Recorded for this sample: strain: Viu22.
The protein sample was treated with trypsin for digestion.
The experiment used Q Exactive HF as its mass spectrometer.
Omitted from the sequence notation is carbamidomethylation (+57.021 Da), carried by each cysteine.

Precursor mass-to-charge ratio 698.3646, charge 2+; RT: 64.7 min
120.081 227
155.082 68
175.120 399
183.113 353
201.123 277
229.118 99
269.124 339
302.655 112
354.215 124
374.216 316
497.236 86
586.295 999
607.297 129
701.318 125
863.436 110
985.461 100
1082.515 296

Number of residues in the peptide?
The peptide has 13 residues.

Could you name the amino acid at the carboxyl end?
Arginine, R.

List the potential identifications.
1) VTLPGNIDPDQAR [0.99]

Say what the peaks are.
155.082,internal PG
175.120,y(1)
183.113,b(2)-18
201.123,b(2)
229.118,internal ID
269.124,internal PGN
374.216,y(3)
497.236,internal PGNID
586.295,y(5)
701.318,y(6)
985.461,y(9)
1082.515,y(10)

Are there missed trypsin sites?
No.

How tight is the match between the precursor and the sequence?
The calculated m/z is 698.3650, so the error is -0.5 ppm.

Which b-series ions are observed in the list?
b2.